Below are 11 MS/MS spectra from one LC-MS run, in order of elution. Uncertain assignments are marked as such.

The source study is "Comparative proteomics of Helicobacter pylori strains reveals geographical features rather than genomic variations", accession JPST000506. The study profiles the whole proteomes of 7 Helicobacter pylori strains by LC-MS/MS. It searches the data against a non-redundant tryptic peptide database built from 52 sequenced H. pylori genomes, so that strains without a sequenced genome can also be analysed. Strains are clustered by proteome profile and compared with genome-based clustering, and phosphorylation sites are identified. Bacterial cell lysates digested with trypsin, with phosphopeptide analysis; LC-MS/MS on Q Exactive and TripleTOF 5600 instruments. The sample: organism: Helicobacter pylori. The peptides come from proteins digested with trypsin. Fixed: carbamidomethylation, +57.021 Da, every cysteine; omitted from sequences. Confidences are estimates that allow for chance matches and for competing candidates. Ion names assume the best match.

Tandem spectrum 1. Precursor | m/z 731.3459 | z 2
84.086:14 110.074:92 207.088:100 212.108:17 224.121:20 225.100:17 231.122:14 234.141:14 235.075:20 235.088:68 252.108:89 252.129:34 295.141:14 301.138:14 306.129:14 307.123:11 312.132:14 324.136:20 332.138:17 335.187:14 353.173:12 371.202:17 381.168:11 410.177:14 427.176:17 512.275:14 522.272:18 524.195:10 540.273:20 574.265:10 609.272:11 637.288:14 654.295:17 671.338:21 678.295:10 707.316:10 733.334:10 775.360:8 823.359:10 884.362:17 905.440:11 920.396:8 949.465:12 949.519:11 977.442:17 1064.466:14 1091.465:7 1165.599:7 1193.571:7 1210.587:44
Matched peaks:
* 110.074 = Imm-H
* 234.141 = y2
* 252.108 = b2
* 332.138 = b3-NH3
* 371.202 = y3
* 540.273 = internal PGGTNI
* 654.295 = y5-NH3
* 671.338 = y5
* 678.295 = b7
* 905.440 = b9
* 1193.571 = y11-NH3
* 1210.587 = y11
First choice: HNPGGTNINWHSK - 99%
Chemical formula: C63H92N22O19
Theoretical neutral mass: 1460.6909 Da
Matched intensity: 35%
Bonds covered: 6 of 12
Residues the ladder does not order: H1-N2, P3-N7, S12-K13

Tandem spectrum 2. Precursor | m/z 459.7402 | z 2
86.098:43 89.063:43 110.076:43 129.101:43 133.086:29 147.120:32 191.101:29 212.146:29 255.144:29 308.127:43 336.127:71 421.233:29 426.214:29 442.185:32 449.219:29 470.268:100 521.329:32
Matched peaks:
* 86.098 = Imm-L/I
* 255.144 = y2-NH3
* 336.127 = b3
* 449.219 = b4
* 470.268 = y4
First choice: (-17.03)-QSHLPTPR - 80%

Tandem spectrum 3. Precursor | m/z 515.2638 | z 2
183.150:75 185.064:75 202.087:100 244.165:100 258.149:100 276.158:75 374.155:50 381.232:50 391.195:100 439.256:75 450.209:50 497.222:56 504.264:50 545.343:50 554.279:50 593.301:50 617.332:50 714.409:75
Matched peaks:
* 258.149 = y2-H2O
* 276.158 = y2
* 374.155 = y3-NH3
* 439.256 = internal PLID
* 504.264 = y4
* 714.409 = y6
First choice: SNNPLIDEK - 90%
Chemical formula: C43H72N12O17
Theoretical neutral mass: 1028.5138 Da
Matched intensity: 34%
Bonds covered: 3 of 8
Residues the ladder does not order: S1-N3, P4-L5, I6-D7, E8-K9

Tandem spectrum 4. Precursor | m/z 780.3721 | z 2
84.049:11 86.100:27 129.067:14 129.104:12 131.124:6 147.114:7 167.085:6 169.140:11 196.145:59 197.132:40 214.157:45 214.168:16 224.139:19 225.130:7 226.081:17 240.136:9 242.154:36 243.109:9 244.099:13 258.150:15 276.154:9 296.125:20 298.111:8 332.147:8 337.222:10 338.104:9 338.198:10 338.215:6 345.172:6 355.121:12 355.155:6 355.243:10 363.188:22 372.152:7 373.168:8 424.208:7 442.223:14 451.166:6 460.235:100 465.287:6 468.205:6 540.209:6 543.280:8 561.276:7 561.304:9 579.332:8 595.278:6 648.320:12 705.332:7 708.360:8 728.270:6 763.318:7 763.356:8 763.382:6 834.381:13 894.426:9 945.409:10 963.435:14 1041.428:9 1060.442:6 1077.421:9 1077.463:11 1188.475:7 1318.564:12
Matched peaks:
* 129.104 = y1-H2O
* 147.114 = y1
* 214.157 = a2
* 224.139 = b2-H2O
* 242.154 = b2
* 243.109 = internal QN
* 258.150 = y2-H2O
* 276.154 = y2
* 337.222 = b3-H2O
* 345.172 = y3-H2O
* 363.188 = y3
* 372.152 = internal QNE
* 373.168 = y7-H2O 2+
* 442.223 = y4-H2O
* 460.235 = y4
* 465.287 = b4-H2O
* 543.280 = y5-H2O
* 579.332 = b5-H2O
* 648.320 = y6
* 708.360 = b6-H2O
* 763.356 = y7
* 834.381 = y8
* 894.426 = b8-H2O
* 945.409 = y9-H2O
* 963.435 = y9
* 1060.442 = y10-NH3
* 1077.463 = y10
First choice: QILQNEADSTPSEK - 99%
Chemical formula: C64H106N18O27
Theoretical neutral mass: 1558.7475 Da
Matched intensity: 50%
Bonds covered: 10 of 13
Source protein: Uncharacterized protein HP_0135 (HP_0135, P64655)
Position in protein: 23-36
Residues the ladder does not order: Q1-I2, L3-Q4, S9-T10

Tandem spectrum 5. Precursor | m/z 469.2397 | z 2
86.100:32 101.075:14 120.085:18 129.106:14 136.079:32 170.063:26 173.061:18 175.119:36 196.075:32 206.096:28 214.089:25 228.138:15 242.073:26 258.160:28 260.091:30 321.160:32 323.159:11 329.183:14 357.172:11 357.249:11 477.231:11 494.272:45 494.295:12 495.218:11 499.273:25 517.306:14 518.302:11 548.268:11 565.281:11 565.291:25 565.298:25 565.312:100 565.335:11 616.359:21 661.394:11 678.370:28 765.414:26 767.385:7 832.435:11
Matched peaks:
* 136.079 = Imm-Y
* 175.119 = y1
* 242.073 = b3-H2O
* 260.091 = b3
* 321.160 = y2-NH3
* 329.183 = internal GSIA
* 494.272 = y4
* 565.312 = y5
* 765.414 = y7
First choice: DGSIAGVYR - 99%
Chemical formula: C40H64N12O14
Theoretical neutral mass: 936.4665 Da
Matched intensity: 39%
Bonds covered: 5 of 8
Residues the ladder does not order: D1-G2, G6-Y8

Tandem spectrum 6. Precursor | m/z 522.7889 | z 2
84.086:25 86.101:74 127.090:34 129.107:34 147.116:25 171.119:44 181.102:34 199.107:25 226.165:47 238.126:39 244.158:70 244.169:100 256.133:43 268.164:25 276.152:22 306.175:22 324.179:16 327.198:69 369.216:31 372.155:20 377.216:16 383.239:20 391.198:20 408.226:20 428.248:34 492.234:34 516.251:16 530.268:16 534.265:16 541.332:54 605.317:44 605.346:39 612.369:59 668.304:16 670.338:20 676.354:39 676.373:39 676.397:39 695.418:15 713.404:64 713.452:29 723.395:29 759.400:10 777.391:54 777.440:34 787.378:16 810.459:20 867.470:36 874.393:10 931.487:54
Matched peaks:
* 244.169 = y2
* 268.164 = b3
* 369.216 = b4
* 391.198 = y3
* 428.248 = y4-CH4SO
* 541.332 = y5-CH4SO
* 612.369 = y6-CH4SO
* 676.373 = y6
* 759.400 = y7-H2O
* 931.487 = y9
First choice: IGPTALTM(+15.99)PK - 99%
Chemical formula: C46H81N11O14S
Theoretical neutral mass: 1043.5685 Da
Matched intensity: 25%
Bonds covered: 5 of 9
Source protein: Malate:quinone oxidoreductase (mqo, O24913)
Position in protein: 286-295
Residues the ladder does not order: G2-P3, A5-T7, P9-K10

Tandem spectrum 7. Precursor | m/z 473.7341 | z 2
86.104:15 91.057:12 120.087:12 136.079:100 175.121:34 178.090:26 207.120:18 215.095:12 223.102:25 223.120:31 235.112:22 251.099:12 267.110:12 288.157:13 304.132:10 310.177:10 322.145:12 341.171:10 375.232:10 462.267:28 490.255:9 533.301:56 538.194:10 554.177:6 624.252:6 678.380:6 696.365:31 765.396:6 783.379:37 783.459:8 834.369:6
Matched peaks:
* 175.121 = y1
* 223.120 = y4-NH3 2+
* 251.099 = b2
* 375.232 = y3
* 462.267 = y4
* 533.301 = y5
* 696.365 = y6
* 765.396 = y7-H2O
First choice: YSYASLSR - 99%
Chemical formula: C42H63N11O14
Theoretical neutral mass: 945.4556 Da
Matched intensity: 34%
Bonds covered: 5 of 7
Residues the ladder does not order: Y1-S2, L6-S7

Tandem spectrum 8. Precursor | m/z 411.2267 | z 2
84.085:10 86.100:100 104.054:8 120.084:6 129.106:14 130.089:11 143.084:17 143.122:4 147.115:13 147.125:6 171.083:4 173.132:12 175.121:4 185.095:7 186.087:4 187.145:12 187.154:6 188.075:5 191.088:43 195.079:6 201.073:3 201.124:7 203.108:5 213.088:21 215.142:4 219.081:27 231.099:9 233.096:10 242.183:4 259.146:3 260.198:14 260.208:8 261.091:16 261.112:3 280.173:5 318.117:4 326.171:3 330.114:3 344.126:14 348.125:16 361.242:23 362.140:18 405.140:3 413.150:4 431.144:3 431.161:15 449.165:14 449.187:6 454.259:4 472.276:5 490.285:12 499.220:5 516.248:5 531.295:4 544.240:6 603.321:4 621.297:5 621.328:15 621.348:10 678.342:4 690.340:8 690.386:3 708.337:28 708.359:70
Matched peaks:
* 104.054 = Imm-M
* 147.115 = y1
* 173.132 = a2
* 201.124 = b2
* 260.198 = y2
* 330.114 = internal SME-H2O
* 344.126 = internal MET-H2O
* 348.125 = internal SME
* 361.242 = y3
* 362.140 = internal MET
* 472.276 = y4-H2O
* 490.285 = y4
* 544.240 = b5-H2O
* 603.321 = y5-H2O
* 621.328 = y5
* 690.340 = y6-H2O
* 708.359 = y6
First choice: ISMETLK - 99%
Chemical formula: C35H64N8O12S
Theoretical neutral mass: 820.4364 Da
Matched intensity: 33%
Bonds covered: 6 of 6
Residues the ladder does not order: none

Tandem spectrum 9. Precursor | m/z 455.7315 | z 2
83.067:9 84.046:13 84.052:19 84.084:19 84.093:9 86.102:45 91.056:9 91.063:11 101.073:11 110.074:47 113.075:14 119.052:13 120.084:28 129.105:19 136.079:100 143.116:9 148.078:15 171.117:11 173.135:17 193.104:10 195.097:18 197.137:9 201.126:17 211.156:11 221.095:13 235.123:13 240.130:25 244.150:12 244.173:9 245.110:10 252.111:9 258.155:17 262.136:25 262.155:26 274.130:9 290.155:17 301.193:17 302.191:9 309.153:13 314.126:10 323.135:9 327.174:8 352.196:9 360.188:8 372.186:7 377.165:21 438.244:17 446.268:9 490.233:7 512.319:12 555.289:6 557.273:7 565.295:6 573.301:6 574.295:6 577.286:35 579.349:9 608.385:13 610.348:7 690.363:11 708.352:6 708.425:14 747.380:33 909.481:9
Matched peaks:
* 221.095 = b2
* 245.110 = y2-NH3
* 262.136 = y2
* 377.165 = y3
* 577.286 = y5
* 690.363 = y6
* 747.380 = y7
First choice: YGLSLDDK - 90%
Chemical formula: C40H63N9O15
Theoretical neutral mass: 909.4444 Da
Matched intensity: 15%
Bonds covered: 5 of 7
Source protein: Flagellar hook-associated protein 2 (fliD, P96786)
Position in protein: 551-558
Residues the ladder does not order: S4-L5, D7-K8

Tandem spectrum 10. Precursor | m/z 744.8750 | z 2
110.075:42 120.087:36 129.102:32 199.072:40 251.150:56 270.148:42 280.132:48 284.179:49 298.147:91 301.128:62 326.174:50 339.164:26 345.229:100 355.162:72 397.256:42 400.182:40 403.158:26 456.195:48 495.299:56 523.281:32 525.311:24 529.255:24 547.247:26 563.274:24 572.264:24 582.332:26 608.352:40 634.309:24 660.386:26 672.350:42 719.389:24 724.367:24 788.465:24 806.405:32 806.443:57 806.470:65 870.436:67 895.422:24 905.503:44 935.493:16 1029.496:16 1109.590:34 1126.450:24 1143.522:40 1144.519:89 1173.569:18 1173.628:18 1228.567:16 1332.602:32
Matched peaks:
* 129.102 = y1-H2O
* 199.072 = b2-H2O
* 355.162 = b4-H2O
* 397.256 = y3
* 525.311 = y5
* 608.352 = y6-CH4SO
* 672.350 = y6
* 870.436 = y8
* 1173.628 = y11
First choice: ESVGFVPTM(+15.99)GALHK - 90%
Chemical formula: C66H105N17O20S
Theoretical neutral mass: 1487.7443 Da
Matched intensity: 19%
Bonds covered: 5 of 13
Source protein: Pantothenate synthetase (panC, P56061)
Position in protein: 19-32
Residues the ladder does not order: E1-V3, G4-V6, P7-T8, G10-A11, L12-K14

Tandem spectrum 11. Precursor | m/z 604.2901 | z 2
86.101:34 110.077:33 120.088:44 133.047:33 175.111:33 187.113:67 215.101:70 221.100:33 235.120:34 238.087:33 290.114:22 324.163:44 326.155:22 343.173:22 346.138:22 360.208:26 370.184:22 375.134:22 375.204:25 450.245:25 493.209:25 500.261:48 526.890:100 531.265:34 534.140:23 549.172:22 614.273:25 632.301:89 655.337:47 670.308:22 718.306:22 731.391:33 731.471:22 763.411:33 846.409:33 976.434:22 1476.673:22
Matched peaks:
* 215.101 = b2
* 531.265 = y4
* 632.301 = y5
* 731.391 = y6
* 846.409 = y7
* 976.434 = y8-NH3
First choice: DVFDVTNQNR - 99%
Chemical formula: C50H78N16O19
Theoretical neutral mass: 1206.5629 Da
Matched intensity: 22%
Bonds covered: 5 of 9
Residues the ladder does not order: D1-V2, N7-R10